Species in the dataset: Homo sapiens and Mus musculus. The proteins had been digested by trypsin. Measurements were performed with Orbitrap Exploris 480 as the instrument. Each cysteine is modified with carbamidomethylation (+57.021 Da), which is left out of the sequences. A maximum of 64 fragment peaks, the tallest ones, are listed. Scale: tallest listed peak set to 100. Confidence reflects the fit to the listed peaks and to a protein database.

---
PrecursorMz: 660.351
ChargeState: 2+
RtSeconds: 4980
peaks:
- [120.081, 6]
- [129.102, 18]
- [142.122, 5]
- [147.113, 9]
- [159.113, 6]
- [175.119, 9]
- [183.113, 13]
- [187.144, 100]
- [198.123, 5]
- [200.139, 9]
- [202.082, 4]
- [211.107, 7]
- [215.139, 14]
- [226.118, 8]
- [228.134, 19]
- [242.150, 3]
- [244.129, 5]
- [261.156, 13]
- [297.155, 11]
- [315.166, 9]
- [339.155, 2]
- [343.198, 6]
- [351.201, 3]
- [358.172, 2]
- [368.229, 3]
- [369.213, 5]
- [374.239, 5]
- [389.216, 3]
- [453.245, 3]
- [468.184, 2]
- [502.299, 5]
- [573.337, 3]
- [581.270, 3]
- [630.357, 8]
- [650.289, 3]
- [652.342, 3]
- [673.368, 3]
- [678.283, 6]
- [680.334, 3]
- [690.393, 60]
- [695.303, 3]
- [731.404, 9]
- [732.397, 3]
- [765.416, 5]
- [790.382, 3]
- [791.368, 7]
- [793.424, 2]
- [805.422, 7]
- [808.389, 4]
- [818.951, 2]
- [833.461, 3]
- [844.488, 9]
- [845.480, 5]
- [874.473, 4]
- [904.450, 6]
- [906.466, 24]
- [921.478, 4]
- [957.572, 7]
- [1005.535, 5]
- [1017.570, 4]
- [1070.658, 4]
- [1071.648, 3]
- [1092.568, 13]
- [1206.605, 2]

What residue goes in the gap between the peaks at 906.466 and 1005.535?
The gap equals 99.069 and corresponds to valine (V), which has a residue mass of 99.068.

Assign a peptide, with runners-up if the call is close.
1. LNSVTDPTGFLR - 0.99

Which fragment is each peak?
690.393 [y6], 906.466 [y8], 228.134 [b2], 1092.568 [y10], 297.155 [b3-18], 175.119 [y1], 200.139 [a2], 315.166 [b3], 211.107 [b2-17], 805.422 [y7], 120.081 [imm(F)], 1005.535 [y9], 673.368 [y6-17], 1206.605 [y11]
Probable co-eluting peptide: TIQVENSHLILTGAGALNK, charge 3, m/z 660.37; its peaks: 147.113 [y1], 215.139 [b2], 261.156 [y2], 343.198 [b3], 374.239 [y3], 502.299 [y5], 573.337 [y6], 630.357 [y7], 731.404 [y8], 844.488 [y9], 957.572 [y10], 1070.658 [y11]